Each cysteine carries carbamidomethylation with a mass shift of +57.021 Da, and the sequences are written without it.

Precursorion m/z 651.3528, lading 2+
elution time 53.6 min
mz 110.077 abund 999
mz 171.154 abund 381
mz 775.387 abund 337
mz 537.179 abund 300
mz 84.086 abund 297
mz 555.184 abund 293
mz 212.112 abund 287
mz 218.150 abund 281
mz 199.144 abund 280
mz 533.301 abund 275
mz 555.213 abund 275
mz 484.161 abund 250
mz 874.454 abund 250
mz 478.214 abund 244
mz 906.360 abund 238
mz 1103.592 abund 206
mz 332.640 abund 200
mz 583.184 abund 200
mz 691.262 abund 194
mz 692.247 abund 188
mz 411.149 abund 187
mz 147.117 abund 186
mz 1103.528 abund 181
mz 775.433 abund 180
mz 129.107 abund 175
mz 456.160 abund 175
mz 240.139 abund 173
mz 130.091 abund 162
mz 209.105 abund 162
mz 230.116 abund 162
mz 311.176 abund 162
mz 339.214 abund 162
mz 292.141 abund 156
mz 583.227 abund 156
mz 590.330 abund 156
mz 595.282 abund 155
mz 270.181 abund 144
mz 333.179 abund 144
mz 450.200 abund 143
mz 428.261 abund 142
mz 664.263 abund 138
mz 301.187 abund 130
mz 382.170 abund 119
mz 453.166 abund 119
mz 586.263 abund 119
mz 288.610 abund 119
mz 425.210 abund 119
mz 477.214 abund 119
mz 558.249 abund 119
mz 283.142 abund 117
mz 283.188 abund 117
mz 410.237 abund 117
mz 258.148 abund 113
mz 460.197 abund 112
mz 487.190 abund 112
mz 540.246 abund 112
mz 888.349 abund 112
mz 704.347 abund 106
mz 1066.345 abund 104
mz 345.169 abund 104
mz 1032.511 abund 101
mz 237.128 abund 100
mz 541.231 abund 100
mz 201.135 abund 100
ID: VVASAVANGSLDAK (very strong, 99%)
Modified residues: none
Molecular formula: C55H96N16O20
Share of listed intensity explained: 16%
Observed mass: 1300.691 Da
Residues whose order the peaks leave open: S4-A5, N8-G9, S10-L11, A13-K14
What each peak is: {"199.144": "b2", "218.150": "y2", "270.181": "b3", "333.179": "y3", "410.237": "b5-H2O", "533.301": "y5", "704.347": "y7", "775.387": "y8", "874.454": "y9"}

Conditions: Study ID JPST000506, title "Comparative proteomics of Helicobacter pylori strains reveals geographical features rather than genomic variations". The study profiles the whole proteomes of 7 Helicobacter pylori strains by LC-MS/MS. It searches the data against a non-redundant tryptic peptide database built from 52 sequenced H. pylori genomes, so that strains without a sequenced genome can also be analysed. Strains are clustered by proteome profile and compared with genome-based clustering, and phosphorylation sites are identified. Recorded for this sample: organism: Helicobacter pylori. Digestion: trypsin.